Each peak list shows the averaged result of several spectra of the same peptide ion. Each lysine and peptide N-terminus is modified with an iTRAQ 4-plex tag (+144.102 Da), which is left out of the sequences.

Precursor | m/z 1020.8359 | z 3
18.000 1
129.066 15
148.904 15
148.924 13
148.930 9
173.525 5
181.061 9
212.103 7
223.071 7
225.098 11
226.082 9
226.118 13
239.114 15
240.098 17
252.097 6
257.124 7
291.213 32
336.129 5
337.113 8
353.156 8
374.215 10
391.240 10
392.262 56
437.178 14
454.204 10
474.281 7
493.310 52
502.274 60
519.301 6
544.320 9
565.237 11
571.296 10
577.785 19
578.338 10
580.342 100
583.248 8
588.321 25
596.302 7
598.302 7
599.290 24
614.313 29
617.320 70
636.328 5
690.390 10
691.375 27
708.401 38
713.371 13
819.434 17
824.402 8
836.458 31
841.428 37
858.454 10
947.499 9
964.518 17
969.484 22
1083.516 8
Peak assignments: 291.213: y1, 392.262: y2, 493.310: y3, 580.342: y4, 708.401: y5, 836.458: y6, 964.518: y7, 374.215: b2, 502.274: b3, 713.371: b5, 841.428: b6, 969.484: b7, 690.390: y5-H2O, 691.375: y5-NH3, 819.434: y6-NH3, 947.499: y7-NH3, 598.302: b4-H2O, 599.290: b4-NH3, 824.402: b6-NH3, 474.281: a3, 212.103: NP internal, 226.118: PQ internal, 257.124: QQ internal
Best match: TQQNPQQNAQQNTQQNTQQQSTTK
Assignment confidence: 0.99
Modified residues: only the fixed ones | Formula: C116[13C]6H202N42[15N]2O48 | Matched intensity: 59% | Bonds covered: 12 of 23 | Residues the ladder does not order: T1-Q2, N4-P5, N8-T17

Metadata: Species of origin: Plasmodium falciparum. Fragmented using HCD.